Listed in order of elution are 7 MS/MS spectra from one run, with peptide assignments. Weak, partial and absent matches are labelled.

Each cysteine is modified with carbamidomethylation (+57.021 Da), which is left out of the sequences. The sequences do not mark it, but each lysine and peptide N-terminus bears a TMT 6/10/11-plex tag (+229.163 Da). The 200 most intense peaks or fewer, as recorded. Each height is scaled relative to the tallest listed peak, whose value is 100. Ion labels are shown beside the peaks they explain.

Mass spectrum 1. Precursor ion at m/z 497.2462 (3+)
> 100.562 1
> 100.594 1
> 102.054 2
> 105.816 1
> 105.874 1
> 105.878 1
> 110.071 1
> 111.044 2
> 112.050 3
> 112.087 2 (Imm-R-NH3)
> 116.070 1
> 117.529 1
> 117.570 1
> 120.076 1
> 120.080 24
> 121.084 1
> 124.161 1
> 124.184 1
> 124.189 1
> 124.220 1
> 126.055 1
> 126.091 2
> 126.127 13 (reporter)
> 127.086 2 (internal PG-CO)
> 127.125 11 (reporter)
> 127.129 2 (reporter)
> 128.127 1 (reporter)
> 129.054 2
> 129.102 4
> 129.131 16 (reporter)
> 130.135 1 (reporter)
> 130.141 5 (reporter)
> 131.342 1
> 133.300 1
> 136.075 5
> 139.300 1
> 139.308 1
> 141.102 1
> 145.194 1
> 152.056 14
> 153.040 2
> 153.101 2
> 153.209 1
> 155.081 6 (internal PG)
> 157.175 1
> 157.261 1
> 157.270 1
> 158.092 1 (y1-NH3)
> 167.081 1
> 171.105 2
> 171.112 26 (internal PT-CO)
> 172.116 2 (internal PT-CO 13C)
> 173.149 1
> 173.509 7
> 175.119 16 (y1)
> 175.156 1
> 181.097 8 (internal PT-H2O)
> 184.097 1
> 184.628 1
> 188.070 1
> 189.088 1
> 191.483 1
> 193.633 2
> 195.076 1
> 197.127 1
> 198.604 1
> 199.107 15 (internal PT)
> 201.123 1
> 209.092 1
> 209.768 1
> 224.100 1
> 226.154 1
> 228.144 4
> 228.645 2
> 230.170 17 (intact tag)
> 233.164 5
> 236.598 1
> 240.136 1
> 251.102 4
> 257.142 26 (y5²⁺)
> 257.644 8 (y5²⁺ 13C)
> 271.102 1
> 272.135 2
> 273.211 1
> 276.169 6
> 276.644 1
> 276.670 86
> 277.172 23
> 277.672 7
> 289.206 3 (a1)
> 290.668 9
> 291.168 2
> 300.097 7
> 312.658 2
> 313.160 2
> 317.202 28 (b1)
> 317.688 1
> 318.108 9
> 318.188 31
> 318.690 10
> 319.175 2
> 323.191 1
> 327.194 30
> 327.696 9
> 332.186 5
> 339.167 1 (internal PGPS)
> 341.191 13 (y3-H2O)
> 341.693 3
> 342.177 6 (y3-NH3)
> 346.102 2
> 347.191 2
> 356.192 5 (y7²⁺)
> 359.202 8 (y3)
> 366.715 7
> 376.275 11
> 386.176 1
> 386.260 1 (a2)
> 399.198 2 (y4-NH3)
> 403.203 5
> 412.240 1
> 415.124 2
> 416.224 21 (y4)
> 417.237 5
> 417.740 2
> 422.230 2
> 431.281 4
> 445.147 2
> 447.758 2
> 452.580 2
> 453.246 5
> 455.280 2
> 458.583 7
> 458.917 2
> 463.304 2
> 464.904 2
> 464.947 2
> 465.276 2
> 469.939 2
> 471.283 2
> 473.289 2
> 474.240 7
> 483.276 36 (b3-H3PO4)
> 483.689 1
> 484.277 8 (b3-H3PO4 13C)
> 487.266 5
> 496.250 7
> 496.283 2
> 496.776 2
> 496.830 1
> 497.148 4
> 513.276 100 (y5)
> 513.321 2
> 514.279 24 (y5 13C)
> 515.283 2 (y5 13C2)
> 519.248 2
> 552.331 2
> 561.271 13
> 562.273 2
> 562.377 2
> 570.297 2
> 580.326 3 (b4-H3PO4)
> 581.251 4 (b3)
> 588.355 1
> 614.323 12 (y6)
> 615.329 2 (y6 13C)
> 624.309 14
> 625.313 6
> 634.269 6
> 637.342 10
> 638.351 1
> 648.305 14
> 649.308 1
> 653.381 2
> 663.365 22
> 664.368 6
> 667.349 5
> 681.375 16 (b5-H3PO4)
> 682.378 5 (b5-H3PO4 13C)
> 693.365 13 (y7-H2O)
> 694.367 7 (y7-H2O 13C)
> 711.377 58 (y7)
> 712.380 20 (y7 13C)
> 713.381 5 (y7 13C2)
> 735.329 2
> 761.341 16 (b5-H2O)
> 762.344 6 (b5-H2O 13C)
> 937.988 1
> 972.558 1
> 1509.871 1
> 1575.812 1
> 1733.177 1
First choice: SPS[+79.9663]PTPTPGPSR
ID confidence: 98%
Precursor error: -0.6 ppm
Share of listed intensity explained: 50%
Bond coverage: 8 of 11
Measured neutral mass: 1488.717 Da

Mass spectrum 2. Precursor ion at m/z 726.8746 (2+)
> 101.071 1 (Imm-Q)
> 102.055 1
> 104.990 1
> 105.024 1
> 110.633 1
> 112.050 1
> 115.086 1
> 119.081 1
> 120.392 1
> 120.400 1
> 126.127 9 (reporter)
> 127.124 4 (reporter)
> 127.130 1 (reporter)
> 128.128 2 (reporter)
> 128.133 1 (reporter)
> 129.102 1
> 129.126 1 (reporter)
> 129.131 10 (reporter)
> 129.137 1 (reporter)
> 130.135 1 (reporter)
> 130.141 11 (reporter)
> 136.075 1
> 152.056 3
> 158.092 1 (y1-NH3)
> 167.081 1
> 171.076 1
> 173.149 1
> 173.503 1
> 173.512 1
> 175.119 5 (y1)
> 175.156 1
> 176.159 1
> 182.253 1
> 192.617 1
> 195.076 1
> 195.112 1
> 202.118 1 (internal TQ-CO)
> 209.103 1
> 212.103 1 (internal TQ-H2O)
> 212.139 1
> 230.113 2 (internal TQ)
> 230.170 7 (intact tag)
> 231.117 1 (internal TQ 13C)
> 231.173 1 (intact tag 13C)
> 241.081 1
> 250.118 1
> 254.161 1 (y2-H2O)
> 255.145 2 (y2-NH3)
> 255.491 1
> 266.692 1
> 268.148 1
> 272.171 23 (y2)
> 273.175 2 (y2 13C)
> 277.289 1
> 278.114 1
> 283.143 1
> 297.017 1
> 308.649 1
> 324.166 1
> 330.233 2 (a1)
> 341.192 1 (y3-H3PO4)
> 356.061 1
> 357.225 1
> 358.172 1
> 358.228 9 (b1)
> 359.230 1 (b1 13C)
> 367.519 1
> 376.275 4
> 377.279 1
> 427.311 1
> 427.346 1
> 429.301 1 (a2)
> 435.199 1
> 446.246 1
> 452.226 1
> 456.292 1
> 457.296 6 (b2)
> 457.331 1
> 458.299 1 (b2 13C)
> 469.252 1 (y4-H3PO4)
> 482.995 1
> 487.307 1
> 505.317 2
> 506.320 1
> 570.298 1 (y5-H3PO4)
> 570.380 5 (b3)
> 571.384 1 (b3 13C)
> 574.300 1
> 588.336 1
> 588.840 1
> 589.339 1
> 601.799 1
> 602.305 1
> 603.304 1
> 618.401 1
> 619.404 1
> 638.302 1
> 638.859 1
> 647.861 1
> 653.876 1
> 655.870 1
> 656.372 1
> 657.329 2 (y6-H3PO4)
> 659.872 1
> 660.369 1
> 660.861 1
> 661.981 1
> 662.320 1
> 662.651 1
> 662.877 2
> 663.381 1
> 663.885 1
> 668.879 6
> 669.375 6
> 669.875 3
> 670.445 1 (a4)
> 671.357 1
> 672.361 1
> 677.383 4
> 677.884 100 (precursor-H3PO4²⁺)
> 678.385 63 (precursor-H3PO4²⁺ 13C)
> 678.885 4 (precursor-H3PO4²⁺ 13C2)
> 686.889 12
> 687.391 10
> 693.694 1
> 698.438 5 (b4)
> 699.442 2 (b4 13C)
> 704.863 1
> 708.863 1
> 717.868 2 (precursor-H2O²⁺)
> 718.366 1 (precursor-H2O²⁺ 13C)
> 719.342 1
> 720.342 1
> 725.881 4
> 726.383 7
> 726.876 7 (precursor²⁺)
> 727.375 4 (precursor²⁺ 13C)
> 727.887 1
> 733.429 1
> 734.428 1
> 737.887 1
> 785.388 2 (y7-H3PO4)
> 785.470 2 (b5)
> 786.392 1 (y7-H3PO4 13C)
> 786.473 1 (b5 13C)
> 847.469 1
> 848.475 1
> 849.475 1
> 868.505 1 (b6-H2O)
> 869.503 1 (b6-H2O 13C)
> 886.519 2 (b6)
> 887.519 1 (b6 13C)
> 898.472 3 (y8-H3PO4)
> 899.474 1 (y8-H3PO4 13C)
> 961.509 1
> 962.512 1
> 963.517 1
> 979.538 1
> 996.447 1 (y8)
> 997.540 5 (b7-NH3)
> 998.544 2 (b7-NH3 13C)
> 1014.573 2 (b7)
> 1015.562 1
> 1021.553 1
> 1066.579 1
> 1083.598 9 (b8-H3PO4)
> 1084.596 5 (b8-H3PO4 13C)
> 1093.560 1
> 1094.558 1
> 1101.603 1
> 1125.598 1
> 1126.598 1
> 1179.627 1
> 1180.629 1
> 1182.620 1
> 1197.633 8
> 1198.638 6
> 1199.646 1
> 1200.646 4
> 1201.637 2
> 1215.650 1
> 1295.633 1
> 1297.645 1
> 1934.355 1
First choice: QVLQSTQS[+79.9663]PR
ID confidence: 99%
Precursor error: +0.7 ppm
Share of listed intensity explained: 71%
Bond coverage: 9 of 9
Measured neutral mass: 1451.735 Da

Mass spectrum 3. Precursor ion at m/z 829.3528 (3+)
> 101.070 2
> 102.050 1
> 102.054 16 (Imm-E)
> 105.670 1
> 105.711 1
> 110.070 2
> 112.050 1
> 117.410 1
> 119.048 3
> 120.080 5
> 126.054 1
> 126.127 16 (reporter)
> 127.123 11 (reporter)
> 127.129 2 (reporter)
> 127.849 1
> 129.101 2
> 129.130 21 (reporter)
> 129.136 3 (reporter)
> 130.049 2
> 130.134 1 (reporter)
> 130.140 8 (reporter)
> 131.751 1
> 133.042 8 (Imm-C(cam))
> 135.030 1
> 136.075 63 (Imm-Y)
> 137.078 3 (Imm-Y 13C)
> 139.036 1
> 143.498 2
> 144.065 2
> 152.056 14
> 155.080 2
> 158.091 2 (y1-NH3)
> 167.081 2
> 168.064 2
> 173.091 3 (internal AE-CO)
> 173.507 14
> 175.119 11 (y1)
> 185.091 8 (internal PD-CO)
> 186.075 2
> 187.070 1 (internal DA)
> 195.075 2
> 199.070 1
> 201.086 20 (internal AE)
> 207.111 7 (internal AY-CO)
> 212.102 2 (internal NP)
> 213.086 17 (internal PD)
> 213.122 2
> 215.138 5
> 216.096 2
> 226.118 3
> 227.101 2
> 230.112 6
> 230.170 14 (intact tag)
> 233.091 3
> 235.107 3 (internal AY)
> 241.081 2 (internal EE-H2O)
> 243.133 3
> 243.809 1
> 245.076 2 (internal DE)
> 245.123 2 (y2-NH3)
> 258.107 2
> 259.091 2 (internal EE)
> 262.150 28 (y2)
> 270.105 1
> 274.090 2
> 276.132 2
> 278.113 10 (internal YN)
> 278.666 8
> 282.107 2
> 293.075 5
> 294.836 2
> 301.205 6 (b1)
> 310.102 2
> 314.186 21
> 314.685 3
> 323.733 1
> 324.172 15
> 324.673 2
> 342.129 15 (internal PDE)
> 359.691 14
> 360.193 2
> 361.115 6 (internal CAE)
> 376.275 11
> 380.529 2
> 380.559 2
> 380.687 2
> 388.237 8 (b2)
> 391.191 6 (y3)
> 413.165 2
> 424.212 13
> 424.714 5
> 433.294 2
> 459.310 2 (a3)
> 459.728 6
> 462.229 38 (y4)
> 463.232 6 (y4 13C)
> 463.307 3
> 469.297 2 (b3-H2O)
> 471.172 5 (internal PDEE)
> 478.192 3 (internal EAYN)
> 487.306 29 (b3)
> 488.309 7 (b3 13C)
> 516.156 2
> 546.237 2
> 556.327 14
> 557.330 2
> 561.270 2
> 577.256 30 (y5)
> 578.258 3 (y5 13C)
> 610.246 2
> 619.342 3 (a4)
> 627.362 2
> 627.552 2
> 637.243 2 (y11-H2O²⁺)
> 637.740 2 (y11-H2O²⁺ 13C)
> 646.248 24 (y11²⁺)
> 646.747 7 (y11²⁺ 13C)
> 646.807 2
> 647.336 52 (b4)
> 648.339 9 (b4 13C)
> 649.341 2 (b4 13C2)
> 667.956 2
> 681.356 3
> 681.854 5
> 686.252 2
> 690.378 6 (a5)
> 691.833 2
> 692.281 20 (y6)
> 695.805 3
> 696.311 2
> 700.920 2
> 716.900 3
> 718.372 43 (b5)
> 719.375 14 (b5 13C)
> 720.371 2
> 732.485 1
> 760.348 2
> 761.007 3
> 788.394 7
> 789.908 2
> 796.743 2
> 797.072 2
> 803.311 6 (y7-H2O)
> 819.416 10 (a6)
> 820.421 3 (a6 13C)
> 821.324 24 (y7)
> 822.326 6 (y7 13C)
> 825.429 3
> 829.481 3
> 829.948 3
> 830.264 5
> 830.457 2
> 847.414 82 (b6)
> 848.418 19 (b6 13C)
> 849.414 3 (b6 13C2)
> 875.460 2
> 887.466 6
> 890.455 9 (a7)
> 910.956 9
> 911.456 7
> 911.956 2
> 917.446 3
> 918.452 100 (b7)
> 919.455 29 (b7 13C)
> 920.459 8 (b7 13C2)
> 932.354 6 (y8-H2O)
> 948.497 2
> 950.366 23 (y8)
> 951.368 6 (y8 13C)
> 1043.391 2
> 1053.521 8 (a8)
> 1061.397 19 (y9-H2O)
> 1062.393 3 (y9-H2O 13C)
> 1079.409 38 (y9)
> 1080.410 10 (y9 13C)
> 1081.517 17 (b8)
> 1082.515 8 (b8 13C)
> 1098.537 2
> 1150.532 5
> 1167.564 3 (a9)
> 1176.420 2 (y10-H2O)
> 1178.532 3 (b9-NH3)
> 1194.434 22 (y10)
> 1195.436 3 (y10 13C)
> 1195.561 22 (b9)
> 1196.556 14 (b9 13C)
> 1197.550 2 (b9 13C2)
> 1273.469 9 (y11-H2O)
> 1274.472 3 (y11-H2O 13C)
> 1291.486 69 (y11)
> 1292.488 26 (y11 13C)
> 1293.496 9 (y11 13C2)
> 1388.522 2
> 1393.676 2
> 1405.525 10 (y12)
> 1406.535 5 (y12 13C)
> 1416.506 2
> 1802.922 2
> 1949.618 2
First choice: ASVCAEAYNPDEEEDDAESR
ID confidence: 99%
Precursor error: -1.0 ppm
Share of listed intensity explained: 78%
Bond coverage: 19 of 19
Measured neutral mass: 2485.037 Da

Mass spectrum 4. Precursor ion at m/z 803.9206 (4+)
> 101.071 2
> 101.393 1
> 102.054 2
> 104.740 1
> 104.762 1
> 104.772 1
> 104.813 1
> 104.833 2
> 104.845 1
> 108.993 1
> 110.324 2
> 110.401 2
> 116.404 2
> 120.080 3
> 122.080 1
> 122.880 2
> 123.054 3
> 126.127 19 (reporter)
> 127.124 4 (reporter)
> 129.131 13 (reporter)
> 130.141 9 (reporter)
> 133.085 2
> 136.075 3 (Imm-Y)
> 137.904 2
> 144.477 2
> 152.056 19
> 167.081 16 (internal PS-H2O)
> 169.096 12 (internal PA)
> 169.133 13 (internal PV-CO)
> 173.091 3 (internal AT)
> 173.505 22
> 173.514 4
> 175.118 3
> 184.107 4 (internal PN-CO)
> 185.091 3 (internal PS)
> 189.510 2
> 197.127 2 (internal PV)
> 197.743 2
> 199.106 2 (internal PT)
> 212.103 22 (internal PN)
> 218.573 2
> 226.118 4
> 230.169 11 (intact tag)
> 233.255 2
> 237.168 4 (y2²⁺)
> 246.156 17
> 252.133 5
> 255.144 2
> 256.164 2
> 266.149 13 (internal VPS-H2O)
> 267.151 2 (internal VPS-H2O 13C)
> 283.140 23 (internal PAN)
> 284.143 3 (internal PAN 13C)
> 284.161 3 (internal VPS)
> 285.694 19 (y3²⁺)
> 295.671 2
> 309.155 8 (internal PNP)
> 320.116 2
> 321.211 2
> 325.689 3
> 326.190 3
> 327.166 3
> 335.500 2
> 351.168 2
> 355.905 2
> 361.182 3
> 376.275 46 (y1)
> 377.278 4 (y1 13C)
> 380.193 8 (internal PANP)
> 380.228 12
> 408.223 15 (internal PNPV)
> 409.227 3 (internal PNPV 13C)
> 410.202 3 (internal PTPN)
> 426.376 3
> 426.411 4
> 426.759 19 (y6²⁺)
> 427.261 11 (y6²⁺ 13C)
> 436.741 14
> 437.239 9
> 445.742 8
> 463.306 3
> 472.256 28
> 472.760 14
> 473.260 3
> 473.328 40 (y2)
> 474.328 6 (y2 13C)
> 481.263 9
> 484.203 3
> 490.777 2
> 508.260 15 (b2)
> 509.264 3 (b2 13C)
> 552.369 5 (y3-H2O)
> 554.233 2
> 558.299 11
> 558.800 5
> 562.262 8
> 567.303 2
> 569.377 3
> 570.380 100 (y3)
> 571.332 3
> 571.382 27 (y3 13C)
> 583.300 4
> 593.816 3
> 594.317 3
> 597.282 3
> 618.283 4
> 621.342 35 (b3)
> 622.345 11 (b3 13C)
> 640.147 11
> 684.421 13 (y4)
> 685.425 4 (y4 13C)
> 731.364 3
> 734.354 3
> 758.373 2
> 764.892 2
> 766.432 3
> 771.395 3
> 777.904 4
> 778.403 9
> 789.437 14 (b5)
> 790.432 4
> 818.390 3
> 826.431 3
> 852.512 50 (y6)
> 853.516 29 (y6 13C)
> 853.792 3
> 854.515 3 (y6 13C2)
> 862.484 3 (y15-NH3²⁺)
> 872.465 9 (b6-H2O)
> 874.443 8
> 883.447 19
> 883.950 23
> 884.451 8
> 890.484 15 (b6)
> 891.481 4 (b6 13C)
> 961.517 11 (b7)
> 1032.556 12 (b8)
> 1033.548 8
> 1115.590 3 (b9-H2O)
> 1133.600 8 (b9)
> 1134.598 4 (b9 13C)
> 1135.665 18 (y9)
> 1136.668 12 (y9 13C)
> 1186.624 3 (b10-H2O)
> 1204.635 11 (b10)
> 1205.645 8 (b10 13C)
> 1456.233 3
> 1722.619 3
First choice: YDIPATAATATS[+79.9663]PTPNPVPSVPANPPK
ID confidence: 70%
Alternatives: YDIPATAATATSPT[+79.9663]PNPVPSVPANPPK 20%; YDIPATAATAT[+79.9663]SPTPNPVPSVPANPPK 5%
These differ only in where the modification sits.
Measured neutral mass: 3211.653 Da

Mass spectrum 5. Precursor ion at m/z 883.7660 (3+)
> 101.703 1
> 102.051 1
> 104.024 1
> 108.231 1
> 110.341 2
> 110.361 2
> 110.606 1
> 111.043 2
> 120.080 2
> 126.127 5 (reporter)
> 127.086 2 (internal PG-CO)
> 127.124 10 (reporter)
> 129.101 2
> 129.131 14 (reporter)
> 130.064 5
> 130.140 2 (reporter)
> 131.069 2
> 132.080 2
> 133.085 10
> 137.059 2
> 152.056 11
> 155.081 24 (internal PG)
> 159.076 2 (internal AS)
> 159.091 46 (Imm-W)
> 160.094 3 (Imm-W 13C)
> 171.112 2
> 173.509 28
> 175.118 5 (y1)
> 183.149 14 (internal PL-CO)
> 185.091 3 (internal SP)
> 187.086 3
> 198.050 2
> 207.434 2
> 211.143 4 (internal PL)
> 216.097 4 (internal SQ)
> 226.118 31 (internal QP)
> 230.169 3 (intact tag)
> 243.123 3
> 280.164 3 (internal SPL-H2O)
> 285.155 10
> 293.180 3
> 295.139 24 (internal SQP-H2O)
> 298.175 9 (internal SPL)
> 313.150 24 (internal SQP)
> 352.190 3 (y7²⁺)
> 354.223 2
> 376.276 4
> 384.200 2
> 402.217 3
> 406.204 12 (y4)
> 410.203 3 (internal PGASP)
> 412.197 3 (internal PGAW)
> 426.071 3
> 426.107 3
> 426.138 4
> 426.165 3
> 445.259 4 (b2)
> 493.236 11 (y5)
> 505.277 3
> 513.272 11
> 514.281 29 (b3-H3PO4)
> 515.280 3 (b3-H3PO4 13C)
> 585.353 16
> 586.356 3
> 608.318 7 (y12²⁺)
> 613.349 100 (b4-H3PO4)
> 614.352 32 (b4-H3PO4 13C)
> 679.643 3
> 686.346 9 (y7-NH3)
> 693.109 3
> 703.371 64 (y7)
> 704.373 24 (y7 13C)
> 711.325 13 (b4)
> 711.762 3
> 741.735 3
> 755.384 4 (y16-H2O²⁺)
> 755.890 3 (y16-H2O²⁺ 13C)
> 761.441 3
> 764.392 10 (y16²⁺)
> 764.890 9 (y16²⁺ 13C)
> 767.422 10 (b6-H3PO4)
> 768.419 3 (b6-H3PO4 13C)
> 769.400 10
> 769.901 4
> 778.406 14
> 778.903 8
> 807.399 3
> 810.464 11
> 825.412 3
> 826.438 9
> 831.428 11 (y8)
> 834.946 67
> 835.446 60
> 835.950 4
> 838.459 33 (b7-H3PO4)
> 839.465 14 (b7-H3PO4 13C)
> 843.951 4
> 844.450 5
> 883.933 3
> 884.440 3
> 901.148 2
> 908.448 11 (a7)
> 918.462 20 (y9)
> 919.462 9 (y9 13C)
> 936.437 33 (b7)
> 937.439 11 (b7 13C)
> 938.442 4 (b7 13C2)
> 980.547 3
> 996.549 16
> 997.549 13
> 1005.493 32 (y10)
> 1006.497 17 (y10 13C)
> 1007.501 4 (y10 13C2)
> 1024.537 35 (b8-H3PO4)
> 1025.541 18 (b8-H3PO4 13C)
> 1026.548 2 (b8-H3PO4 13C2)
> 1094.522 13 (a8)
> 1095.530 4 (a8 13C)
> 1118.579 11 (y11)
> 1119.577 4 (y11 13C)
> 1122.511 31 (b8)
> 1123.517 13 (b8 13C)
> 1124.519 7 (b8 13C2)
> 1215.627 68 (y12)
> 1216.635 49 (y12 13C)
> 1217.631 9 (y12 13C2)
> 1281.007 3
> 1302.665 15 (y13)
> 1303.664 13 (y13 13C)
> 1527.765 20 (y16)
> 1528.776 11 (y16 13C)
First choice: SQS[+79.9663]VPGAWPGASPLSSQPLSGSSR
ID confidence: 98%
Precursor error: -1.4 ppm
Share of listed intensity explained: 73%
Bond coverage: 14 of 23
Measured neutral mass: 2648.276 Da

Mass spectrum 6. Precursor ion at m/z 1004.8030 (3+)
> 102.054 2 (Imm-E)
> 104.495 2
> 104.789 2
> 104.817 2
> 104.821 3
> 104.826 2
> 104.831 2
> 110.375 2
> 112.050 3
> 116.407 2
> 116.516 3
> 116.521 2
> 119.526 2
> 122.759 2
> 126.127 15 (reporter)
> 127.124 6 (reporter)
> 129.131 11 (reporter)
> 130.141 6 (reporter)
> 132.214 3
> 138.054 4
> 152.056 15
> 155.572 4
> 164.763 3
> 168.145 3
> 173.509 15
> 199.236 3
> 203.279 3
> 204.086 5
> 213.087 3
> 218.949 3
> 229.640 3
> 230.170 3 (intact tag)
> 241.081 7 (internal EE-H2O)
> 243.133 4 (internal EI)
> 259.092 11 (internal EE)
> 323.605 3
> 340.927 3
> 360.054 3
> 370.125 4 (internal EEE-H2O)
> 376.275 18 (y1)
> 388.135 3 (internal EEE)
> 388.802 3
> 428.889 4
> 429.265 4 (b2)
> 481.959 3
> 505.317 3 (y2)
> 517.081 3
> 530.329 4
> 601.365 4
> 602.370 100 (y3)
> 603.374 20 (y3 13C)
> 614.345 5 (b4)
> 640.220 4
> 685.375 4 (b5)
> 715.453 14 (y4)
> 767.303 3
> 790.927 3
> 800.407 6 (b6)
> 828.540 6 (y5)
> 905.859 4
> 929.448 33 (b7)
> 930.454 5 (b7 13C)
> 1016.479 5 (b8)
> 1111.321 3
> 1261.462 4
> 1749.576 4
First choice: AQGQADESS[+79.9663]ENEEEEIELIPEK
ID confidence: 95%
Precursor error: -1.0 ppm
Share of listed intensity explained: 67%
Bond coverage: 11 of 21
Measured neutral mass: 3011.387 Da

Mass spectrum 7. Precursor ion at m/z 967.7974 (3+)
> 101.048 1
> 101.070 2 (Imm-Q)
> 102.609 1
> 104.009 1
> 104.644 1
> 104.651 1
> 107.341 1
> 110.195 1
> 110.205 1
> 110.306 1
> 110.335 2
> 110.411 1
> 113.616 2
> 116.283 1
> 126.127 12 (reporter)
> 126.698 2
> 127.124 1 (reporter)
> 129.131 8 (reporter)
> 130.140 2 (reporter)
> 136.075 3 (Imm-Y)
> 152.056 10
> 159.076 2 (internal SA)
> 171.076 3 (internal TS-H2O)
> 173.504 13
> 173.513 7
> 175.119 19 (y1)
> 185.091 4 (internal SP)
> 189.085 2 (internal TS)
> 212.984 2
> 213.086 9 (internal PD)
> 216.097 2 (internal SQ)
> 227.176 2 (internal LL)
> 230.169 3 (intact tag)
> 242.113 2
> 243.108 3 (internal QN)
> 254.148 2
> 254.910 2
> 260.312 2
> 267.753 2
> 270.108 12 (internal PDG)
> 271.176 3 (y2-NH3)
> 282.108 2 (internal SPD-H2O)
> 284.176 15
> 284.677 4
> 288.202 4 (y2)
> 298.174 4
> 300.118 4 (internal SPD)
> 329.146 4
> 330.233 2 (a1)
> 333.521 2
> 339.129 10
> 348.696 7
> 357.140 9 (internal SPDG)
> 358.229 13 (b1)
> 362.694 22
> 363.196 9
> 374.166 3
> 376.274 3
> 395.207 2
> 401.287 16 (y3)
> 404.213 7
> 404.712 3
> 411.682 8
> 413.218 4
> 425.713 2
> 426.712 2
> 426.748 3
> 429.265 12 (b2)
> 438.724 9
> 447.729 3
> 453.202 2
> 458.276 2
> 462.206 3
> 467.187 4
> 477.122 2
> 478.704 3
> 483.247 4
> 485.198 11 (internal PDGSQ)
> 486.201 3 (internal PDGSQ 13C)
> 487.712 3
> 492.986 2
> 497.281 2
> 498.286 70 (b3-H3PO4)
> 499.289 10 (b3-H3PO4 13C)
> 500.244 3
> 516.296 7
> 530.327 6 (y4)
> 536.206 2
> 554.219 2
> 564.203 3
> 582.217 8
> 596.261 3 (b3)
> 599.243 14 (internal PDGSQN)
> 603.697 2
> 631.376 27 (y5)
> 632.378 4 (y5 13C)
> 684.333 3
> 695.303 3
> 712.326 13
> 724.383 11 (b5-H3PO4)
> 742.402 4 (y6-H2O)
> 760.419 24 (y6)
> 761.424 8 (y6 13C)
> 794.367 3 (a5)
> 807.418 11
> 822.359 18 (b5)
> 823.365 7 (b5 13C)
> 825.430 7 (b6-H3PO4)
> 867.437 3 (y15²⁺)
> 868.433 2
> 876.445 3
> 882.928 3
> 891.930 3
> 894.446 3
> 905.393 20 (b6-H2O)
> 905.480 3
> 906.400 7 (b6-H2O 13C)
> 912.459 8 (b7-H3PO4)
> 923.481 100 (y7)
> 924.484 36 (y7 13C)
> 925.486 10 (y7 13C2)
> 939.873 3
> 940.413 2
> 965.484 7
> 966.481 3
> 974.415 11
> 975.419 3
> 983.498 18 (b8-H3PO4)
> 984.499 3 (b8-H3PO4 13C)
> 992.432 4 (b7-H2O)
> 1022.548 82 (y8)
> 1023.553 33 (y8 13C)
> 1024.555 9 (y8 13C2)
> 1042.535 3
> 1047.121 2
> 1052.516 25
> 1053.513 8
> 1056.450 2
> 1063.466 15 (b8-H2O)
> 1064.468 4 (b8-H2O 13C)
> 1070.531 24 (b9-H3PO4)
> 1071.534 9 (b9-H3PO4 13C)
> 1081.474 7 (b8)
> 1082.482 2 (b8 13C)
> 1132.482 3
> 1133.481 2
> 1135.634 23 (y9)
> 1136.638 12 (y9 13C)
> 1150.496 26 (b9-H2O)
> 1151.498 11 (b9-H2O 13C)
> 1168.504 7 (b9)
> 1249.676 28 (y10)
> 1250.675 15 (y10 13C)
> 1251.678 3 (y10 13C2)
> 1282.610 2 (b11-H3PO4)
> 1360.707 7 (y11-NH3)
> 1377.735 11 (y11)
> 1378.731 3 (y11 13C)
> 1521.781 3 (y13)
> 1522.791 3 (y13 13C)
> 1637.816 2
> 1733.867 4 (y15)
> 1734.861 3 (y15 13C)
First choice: QAS[+79.9663]PETSASPDGSQNLVYETELLR
ID confidence: 99%
Precursor error: +2.1 ppm
Share of listed intensity explained: 72%
Bond coverage: 18 of 23
Measured neutral mass: 2900.370 Da

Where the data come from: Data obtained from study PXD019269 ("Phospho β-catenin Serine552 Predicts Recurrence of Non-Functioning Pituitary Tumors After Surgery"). The sample is from Homo sapiens. Phosphoproteomic comparison of non-functioning pituitary neuroendocrine tumours grouped as non-invasive/non-recurrent, invasive and recurrent, aiming to find phosphorylation markers of recurrence after surgery. Tumour lysates were pooled per subgroup, TMT 4-plex labelled, combined, fractionated into 12 fractions and each fraction run in duplicate. SDS lysis of frozen tumour tissue, pooling per subgroup, trypsin digestion, TMT 4-plex labelling, basic pH RP fractionation into 12 fractions, TiO2 phosphopeptide enrichment; nanoLC-MS/MS on Orbitrap Fusion/Velos, HCD, data-dependent. Experimental condition: material: pituitary tumour tissue; clinical group: non-functioning pituitary tumour; extract: TiO2 phosphopeptide enrichment; tmt channels: non-invasive/non-recurrent (126), invasive (127, 129), recurrent (130); fraction: bRPLC fraction 3. The digestion used trypsin. Peptide fragmentation: HCD.